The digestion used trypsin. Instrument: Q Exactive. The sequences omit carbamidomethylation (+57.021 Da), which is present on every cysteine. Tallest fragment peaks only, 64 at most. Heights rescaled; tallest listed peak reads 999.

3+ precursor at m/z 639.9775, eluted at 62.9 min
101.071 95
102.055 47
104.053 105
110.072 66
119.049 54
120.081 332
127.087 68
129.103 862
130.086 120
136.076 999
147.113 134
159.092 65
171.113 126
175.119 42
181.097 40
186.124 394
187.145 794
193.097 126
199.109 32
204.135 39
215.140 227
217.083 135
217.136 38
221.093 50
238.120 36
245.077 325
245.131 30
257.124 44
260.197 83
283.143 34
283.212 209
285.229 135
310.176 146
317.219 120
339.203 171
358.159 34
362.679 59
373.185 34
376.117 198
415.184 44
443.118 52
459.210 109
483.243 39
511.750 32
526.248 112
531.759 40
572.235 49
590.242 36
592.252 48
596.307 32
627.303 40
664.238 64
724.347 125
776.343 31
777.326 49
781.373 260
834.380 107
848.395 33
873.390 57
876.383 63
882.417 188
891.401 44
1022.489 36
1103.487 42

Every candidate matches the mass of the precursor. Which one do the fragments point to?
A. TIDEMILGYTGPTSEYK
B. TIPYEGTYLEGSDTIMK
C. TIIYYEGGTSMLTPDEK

Option A. b and y ions matched in the spectrum: 11 for A, 2 for B and 2 for C.

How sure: 99%
Fragment annotation:
- imm. E, 102.06
- imm. M, 104.05
- y1-H2O, 129.10
- y1-NH3, 130.09
- imm. Y, 136.08
- y1, 147.11
- internal LG, 171.11
- internal PT-H2O, 181.10
- a2, 187.15
- internal GY-CO, 193.10
- internal PT, 199.11
- b2, 215.14
- internal SE, 217.08
- internal MI-CO, 217.14
- internal GY, 221.09
- internal DE, 245.08
- internal MI, 245.13
- y2, 310.18
- internal IDE, 358.16
- y6++, 362.68
- internal DEM, 376.12
- internal PTSE, 415.18
- b4, 459.21
- y4, 526.25
- b5-H2O, 572.24
- b5, 590.24
- y5, 627.30
- y6, 724.35
- y7, 781.37
- y8, 882.42